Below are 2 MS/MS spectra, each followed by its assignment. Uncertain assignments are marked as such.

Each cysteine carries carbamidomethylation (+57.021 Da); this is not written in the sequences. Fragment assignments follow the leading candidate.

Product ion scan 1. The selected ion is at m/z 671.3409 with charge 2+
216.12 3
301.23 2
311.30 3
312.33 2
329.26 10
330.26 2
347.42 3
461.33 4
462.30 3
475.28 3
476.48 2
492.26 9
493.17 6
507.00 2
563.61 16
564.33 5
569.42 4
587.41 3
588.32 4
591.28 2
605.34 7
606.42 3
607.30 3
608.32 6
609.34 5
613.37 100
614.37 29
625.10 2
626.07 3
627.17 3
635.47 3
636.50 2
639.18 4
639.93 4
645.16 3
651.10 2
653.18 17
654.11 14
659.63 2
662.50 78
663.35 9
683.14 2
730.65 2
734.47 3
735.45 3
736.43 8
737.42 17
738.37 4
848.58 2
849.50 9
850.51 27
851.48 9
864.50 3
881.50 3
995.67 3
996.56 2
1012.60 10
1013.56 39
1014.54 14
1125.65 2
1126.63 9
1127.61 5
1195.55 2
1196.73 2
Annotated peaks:
216.12 b2
301.23 a3
311.30 b3-H2O
329.26 b3
347.42 y3
461.33 y4
475.28 b4-NH3
492.26 b4
587.41 b5-H2O
588.32 b5-NH3
591.28 y5-NH3
605.34 b5
606.42 b5+i
608.32 y5
662.50 precursor-H2O²⁺
734.47 b6
737.42 y6
738.37 y6+i
850.51 y7
851.48 y7+i
864.50 b7-NH3
881.50 b7
1013.56 y8
1014.54 y8+i
1126.63 y9
1127.61 y9+i
1195.55 b10
1196.73 b10+i
Candidate sequences: {"NTLYLQ[Deamidated]M[Oxidation]NSLK": "fairly high"}
Modifications: deamidation on Q6 and oxidation on M7
Chemical formula: C58H96N14O20S
Error: +2.0 ppm
Matched intensity: 49%

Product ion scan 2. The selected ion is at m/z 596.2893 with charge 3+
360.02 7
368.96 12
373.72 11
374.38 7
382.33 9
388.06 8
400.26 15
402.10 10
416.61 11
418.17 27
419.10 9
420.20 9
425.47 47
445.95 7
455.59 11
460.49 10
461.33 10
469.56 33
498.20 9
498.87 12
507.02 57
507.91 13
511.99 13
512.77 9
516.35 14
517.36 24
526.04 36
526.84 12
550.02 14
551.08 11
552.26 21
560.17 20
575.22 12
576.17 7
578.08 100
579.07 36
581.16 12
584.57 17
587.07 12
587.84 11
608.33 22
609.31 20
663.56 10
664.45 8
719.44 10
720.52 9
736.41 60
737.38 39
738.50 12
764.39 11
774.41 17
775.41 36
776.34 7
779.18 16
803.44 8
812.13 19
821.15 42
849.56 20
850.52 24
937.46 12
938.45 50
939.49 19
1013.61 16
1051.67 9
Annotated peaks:
425.47 y7²⁺
461.33 y4
469.56 b8²⁺
507.02 y8²⁺
526.04 b9²⁺
608.33 y5
736.41 y6
764.39 b13²⁺
775.41 b7
776.34 b7+i
779.18 y13²⁺
821.15 b14²⁺
849.56 y7
938.45 b8
939.49 b8+i
Candidate sequences: {"DDSKN[Deamidated]TLYLQM[Oxidation]NSLK": "low", "DDSKNTLYLQ[Deamidated]M[Oxidation]NSLK": "very low", "DDSKNTLYLQM[Oxidation]N[Deamidated]SLK": "very low"}
The peaks do not settle the modification site.

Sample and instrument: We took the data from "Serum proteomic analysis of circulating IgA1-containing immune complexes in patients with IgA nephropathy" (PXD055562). Species sampled: Homo sapiens. The study asks which serum proteins travel with IgA1 in circulating immune complexes in IgA nephropathy. Serum IgA1 from patients and healthy controls was purified and separated by size exclusion chromatography into three molecular forms: immune complexes, polymeric IgA1 and monomeric IgA1. Each form was proteolytically digested and its proteome profiled by LC-MS. The proteins had been digested by trypsin. The experiment used LTQ Orbitrap Velos as its mass spectrometer. Expect fragment mass errors of up to 0.5 m/z.